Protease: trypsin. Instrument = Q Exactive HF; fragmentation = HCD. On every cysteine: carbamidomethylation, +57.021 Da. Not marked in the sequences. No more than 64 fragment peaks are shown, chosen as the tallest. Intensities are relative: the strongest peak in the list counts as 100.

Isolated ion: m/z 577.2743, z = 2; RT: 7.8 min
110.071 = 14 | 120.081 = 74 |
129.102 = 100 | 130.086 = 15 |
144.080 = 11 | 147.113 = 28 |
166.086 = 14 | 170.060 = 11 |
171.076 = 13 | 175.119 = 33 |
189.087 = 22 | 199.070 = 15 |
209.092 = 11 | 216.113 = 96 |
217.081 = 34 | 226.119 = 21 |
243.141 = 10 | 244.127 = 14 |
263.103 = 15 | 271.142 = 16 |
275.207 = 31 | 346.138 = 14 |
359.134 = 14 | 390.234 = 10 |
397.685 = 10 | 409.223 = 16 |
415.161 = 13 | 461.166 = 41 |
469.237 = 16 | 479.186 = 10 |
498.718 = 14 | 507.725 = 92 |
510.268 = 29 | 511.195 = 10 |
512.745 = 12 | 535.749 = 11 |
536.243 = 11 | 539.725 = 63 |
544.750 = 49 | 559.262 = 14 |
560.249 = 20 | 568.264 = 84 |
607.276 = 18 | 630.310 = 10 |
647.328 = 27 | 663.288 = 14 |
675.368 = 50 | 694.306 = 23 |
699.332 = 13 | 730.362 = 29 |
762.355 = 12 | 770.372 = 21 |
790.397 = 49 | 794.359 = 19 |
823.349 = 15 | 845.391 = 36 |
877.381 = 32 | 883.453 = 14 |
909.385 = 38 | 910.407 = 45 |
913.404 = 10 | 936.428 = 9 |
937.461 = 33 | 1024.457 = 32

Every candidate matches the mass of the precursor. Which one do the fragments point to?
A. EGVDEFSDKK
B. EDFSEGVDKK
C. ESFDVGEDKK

It is C, ESFDVGEDKK. Counting the matched b and y ions gives 4 for A, 6 for B and 10 for C.

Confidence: near certain
Peak identities: 120.08 [immonium F], 129.10 [y1-H2O], 130.09 [y1-NH3], 147.11 [y1], 189.09 [a2], 199.07 [b2-H2O], 217.08 [b2], 275.21 [y2], 346.14 [b3-H2O], 390.23 [y3], 461.17 [b4-H2O], 469.24 [y8^2+], 479.19 [b4], 512.75 [y9^2+], 559.26 [y5-NH3], 568.26 [precursor-H2O^2+], 675.37 [y6], 790.40 [y7], 937.46 [y8]